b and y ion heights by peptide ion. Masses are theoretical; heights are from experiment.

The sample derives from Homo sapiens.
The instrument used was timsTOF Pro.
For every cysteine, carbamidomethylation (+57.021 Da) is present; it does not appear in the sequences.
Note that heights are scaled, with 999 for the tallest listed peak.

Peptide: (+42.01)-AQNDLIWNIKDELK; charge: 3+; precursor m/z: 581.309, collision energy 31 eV
242.114	472	b2
260.197	540	y2
373.226	331	y6 2+
430.248	574	y7 2+
471.183	500	b4
504.266	459	y4
523.287	999	y8 2+
579.830	419	y9 2+
584.267	479	b5
632.361	540	y5
636.372	587	y10 2+
693.885	189	y11 2+
697.352	142	b6
745.445	446	y6
750.906	290	y12 2+
814.936	283	y13 2+
859.488	972	y7
883.431	324	b7
1045.568	520	y8
1158.652	331	y9

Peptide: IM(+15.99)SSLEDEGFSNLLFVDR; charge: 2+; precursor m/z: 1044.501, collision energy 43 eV
261.127	617	b2
290.146	813	y2
348.159	207	b3
389.214	644	y3
435.191	475	b4
536.283	999	y4
548.275	371	b5
649.367	688	y5
677.317	289	b6
762.451	142	y6
792.344	289	b7
876.494	306	y7
921.387	120	b8
963.526	213	y8
978.408	295	b9
1110.594	317	y9
1125.477	273	b10
1167.616	229	y10
1212.509	202	b11
1296.658	273	y11
1411.685	180	y12
1439.636	246	b13
1540.728	268	y13
1552.720	317	b14

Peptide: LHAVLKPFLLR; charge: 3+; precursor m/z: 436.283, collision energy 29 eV
251.150	180	b2
288.203	86	y2
322.187	133	b3
323.208	91	y5 2+
387.255	167	y6 2+
401.287	287	y3
421.256	437	b4
443.797	128	y7 2+
528.850	123	y9 2+
534.340	39	b5
548.355	261	y4
645.408	999	y5
662.435	40	b6
773.503	107	y6
886.587	104	y7
985.656	66	y8
1056.693	84	y9